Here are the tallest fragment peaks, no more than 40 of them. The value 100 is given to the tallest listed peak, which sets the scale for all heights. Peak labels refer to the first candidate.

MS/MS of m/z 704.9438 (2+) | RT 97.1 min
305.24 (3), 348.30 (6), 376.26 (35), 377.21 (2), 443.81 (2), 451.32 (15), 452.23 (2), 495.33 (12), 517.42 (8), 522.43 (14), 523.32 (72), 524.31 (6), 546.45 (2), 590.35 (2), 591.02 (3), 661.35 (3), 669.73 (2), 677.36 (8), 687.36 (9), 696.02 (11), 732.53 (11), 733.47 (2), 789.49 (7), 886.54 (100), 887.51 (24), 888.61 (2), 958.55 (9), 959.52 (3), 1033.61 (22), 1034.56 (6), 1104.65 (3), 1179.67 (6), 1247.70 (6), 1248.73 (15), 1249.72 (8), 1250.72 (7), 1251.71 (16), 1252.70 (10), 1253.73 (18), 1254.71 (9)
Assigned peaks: {"451.32": "y1 +K[TMTpro]", "522.43": "y2 +A", "732.53": "y4 +PL", "789.49": "y5 +G", "886.54": "y6 +P", "443.81": "y6++", "1033.61": "y7 +F", "517.42": "y7++", "376.26": "b1 +[TMTpro]-A", "523.32": "b2 +F", "677.36": "b4 +PG", "958.55": "b7 +PLA", "348.30": "a1", "495.33": "a2", "696.02": "p-H2O++", "377.21": "b1 M+1", "452.23": "y1 M+1", "524.31": "b2 M+1", "733.47": "y4 M+1", "959.52": "b7 M+1", "1034.56": "y7 M+1"}
Match: [TMTpro]-AFPGPLAK[TMTpro]
Match confidence: confident
Competing matches: -
Mods: a TMTpro tag on the N-terminus and a TMTpro tag on K8 | Molecular formula: C55[13C]14H111N11[15N]4O15 | Theoretical neutral mass: 1407.8735 Da | Intensity explained: 71% | Protein match: Protein transport protein Sec16A (SEC16A, O15027) | Location: 1496-1503 | Taxon: Homo sapiens | Order not shown by the fragments: P5-L6

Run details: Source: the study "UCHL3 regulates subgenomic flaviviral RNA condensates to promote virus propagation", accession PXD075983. The sample material stems from Homo sapiens. Biotin-labelled proteins captured on streptavidin magnetic beads, eluted by boiling, digested, TMT labelled, peptides fractionated; LC-MS/MS on Q Exactive Orbitrap. The sample: strain: HEK293; material: streptavidin pulldown of cell lysate; extract: biotinylated proteins (BASU proximity labelling, streptavidin enrichment); mixed conditions: ZIKV sfRNA-BoxB or control RNA motif, Zika virus or mock infection. Digestion of the proteins employed trypsin. The peptide ions were fragmented by CID; the mass spectrometer was Q Exactive HF. Expect fragment mass errors of up to 0.5 m/z.